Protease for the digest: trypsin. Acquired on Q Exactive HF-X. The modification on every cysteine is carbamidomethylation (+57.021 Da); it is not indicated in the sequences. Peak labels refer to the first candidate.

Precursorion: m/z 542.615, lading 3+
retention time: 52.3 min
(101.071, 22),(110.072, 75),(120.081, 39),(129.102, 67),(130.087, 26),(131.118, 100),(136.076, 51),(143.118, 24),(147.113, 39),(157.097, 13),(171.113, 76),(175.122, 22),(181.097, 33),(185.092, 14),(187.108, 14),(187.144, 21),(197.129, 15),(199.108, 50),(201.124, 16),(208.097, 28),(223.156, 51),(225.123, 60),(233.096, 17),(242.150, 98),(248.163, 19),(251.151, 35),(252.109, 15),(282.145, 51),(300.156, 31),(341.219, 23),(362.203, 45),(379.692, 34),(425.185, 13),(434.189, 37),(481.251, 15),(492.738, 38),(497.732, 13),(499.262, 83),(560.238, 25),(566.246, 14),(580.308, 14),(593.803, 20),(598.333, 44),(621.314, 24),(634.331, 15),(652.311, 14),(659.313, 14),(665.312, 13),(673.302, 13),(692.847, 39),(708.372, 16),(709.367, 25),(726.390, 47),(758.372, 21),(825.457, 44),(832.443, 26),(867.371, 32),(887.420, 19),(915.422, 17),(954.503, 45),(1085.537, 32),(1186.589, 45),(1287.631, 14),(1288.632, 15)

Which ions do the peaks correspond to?
y1	147.113
y2	248.163
y3	362.203
y4	499.262
y5	598.333
y6	726.390
y7	825.457
y8	954.503
y9	1085.537
y10	1186.589
y10++	593.803
y11	1287.631
y12++	692.847
b2	242.150
y1-H2O	129.102
y1-NH3	130.087
y4-H2O	481.251
y6-H2O	708.372
y6-NH3	709.367
b2-NH3	225.123
internal-PT-CO	171.113
internal-PT-H2O	181.097
internal-PT	199.108
internal-TM	233.096
internal-HN	252.109
internal-PTT-H2O	282.145
internal-PTT	300.156
internal-PTTME	560.238
immonium Q	101.071
immonium H	110.072
y11 iso1	1288.632

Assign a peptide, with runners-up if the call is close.
1. IQPTTMEVQVHNTK [0.99]

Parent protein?
Uncharacterized protein (DPMN_094366, A0A9D4R1W3, Dreissena polymorpha), residues 17 to 30.

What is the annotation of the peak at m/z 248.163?
The peak at m/z 248.163 is assigned to y2, which represents the last 2 residues (TK), charge 1+.

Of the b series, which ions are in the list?
b2.